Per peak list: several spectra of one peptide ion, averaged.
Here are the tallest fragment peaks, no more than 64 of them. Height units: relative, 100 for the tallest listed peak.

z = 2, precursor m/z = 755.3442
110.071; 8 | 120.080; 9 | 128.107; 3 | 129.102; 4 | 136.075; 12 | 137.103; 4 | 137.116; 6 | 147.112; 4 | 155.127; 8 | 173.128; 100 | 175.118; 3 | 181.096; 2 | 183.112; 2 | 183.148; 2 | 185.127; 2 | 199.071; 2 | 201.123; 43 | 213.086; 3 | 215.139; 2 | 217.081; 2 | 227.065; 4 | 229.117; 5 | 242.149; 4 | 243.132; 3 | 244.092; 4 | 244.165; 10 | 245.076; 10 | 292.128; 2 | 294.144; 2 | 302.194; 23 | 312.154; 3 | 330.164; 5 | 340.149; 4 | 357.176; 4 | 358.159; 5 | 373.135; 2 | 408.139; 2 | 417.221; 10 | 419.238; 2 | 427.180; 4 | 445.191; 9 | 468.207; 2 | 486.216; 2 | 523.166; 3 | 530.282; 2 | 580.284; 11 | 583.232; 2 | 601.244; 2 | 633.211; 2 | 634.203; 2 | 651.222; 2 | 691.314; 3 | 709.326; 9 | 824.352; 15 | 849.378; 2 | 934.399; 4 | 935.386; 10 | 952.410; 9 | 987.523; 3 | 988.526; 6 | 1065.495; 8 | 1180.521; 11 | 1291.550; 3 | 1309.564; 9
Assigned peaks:
709.33	y6
824.35	y7 +D
952.41	y8 +Q
1065.50	y9 +L
1180.52	y10 +D
1309.56	y11 +E
201.12	b2 +SL
330.16	b3 +E
445.19	b4 +D
691.31	y6-H2O
934.40	y8-H2O
935.39	y8-NH3
1291.55	y11-H2O
183.11	b2-H2O
312.15	b3-H2O
427.18	b4-H2O
173.13	a2
215.14	int(LE-CO)
217.08	int(ED-CO)
227.07	int(ED-H2O)
229.12	int(DL)
242.15	int(LQ)
243.13	int(LE)
244.09	int(QD)
245.08	int(ED)
340.15	int(LED-H2O)
357.18	int(DLQ)
358.16	int(LED)
486.22	int(EDLQ)
Peptide: SLEDLQDM(ox)SPM(ox)VL (0.99)
Modifications: oxidation on M8 and oxidation on M11
Molecular formula: C62H104N14O25S2
Intensity explained: 64%
Cleavages seen: 6 of 12
Taxon: Mus musculus

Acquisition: The sample was prepared from Mus musculus. Note that fragmentation was by HCD.